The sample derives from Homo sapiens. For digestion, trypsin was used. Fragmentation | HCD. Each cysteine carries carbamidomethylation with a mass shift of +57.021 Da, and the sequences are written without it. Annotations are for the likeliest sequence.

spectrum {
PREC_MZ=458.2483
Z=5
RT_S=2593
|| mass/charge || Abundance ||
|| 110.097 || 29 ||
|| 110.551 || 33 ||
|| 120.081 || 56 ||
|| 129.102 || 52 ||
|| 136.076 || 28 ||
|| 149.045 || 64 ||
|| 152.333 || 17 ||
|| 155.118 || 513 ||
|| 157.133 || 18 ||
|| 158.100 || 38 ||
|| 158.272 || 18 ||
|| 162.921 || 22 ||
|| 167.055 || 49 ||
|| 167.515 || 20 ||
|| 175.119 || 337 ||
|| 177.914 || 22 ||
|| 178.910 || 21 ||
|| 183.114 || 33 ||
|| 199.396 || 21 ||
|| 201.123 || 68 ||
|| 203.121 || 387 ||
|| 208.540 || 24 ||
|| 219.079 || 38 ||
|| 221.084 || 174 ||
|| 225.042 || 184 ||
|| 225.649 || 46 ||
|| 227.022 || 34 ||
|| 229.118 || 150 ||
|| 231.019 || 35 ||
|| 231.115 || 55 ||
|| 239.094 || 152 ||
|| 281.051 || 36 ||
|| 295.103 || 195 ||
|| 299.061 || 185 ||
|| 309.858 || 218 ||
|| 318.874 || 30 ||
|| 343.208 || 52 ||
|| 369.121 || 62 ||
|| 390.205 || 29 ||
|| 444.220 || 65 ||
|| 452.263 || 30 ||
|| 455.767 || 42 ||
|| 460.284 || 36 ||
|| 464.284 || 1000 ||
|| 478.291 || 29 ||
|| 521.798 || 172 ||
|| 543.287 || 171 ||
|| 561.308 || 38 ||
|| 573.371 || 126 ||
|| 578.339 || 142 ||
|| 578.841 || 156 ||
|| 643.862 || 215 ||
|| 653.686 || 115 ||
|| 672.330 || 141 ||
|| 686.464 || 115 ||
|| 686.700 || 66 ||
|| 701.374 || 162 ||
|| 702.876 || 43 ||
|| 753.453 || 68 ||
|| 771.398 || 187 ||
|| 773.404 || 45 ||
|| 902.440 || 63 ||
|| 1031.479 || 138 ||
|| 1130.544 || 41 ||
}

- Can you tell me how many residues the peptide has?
  Number of residues: 19.

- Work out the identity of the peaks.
  immonium F: 120.08
y1: 175.12
internal-ID-CO: 201.12
a2: 203.12
internal-ID: 229.12
b2: 231.12
y7 3+: 309.86
internal-VSR: 343.21
internal-SRAE: 444.22
y7-NH3 2+: 455.77
y7 2+: 464.28
internal-IRAH: 478.29
y8 2+: 521.80
y9 2+: 578.34
y9 2+ isotope: 578.84
y10 2+: 643.86
y11 2+: 701.37
b7: 773.40

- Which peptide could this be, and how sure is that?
  VMVSRAEIDMLDIRAHFKR
Estimated confidence: confident

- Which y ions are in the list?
  y1, y7, y8, y9, y10 and y11.

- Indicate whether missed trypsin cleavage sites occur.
  Yes: after R5, R14 and K18 (3 in all).

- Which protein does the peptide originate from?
  Annexin A4 (ANXA4, P09525), residues 271 to 289.

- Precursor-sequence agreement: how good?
  The m/z calculates to 458.2491, so the error is -1.7 ppm.